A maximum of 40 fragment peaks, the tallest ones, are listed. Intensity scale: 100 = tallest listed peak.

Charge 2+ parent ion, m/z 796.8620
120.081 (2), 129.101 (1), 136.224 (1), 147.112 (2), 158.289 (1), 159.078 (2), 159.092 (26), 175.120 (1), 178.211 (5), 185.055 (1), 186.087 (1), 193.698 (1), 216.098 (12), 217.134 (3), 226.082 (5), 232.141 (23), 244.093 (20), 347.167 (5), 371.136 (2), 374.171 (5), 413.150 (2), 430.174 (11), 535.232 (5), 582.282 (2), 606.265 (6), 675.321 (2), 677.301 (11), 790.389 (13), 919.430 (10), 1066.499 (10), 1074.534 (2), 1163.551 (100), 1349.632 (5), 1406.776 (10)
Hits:
1) NEWPFELAAGMN[+0.9840]GR	firm
Precursor error: +0.3 ppm
Backbone bonds with an ion: 11 of 13
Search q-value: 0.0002
Protein's organism: Trichoplusia ni
Neutral mass: 1591.709 Da
Annotation:
- 1163.551: y11
- 159.092: immonium W
- 232.141: y2
- 244.093: b2
- 790.389: y8
- 216.098: a2
- 430.174: b3
- 677.301: y7
- 919.430: y9
- 1066.499: y10
- 606.265: y6
- 1349.632: y12
- 347.167: y3
- 226.082: b2-H2O
- 374.171: int(PFE)
- 535.232: y5
- 675.321: y12^2+
- 582.282: y11^2+
- 120.081: immonium F
- 413.150: b3-NH3
- 175.120: y1

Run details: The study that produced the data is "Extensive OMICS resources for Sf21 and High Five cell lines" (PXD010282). The study's record names Spodoptera frugiperda and Trichoplusia ni. Recorded for this sample: strain: High Five; material: cells; extract: tryptic peptides, high pH reversed-phase prefractionated; method: MaxQuant Andromeda peak list, HCD FTMS. Digestion protease: trypsin. Multiply charged fragments may be listed at their singly charged m/z, since the data were charge-deconvoluted.